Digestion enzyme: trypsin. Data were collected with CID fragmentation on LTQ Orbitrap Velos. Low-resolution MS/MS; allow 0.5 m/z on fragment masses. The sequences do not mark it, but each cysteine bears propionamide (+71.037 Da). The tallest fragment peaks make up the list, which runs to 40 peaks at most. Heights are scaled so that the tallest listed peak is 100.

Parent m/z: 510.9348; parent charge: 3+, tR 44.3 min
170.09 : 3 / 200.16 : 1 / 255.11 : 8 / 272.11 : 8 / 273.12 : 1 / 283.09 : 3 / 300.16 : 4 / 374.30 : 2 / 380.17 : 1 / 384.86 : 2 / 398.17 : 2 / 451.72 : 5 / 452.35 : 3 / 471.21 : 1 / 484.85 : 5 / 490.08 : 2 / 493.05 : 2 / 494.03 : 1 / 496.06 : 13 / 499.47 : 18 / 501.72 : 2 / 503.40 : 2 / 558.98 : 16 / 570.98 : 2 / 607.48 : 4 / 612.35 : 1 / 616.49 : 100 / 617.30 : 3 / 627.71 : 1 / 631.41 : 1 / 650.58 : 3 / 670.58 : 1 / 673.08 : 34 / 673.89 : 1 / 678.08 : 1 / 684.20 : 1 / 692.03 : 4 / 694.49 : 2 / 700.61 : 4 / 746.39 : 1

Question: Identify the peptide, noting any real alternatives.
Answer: WLDTIRDQEGGLK
Reliability: high, 99%

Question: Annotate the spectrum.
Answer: y4 at 374.30 | y8++ at 451.72 | y10++ at 558.98 | y11++ at 616.49 | y12++ at 673.08 | y9-H2O++ at 499.47 | a2 at 272.11